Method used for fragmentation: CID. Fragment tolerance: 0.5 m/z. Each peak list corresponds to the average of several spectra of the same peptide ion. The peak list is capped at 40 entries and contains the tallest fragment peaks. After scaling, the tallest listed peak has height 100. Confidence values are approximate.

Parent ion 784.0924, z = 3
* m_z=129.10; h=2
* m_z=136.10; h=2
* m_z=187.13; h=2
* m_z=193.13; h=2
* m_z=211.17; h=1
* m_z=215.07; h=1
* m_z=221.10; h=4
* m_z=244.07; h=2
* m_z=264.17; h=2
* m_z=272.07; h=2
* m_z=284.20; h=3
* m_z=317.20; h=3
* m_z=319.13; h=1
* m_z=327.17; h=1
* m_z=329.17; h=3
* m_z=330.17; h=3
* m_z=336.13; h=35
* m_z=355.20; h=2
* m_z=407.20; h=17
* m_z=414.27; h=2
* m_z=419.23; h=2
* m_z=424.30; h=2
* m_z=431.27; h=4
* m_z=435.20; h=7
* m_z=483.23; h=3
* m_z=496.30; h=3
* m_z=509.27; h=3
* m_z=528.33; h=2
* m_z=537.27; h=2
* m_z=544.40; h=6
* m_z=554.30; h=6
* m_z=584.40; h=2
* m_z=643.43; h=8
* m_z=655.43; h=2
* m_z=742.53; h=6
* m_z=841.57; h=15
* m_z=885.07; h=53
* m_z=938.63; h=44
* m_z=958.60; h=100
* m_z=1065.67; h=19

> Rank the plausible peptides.
YGDVFSLQMGWKPVVVINGLK
Estimated probability: 0.99

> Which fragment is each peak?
{"193.13": "a(2)", "221.10": "b(2)", "317.20": "y(3)", "336.13": "b(3)", "407.20": "a(4)", "431.27": "y(4)", "435.20": "b(4)", "544.40": "y(5)", "554.30": "a(5)", "643.43": "y(6)", "655.43": "y(12)++", "742.53": "y(7)", "841.57": "y(8)", "885.07": "y(16)++", "938.63": "y(9)", "958.60": "y(17)++", "1065.67": "y(19)++"}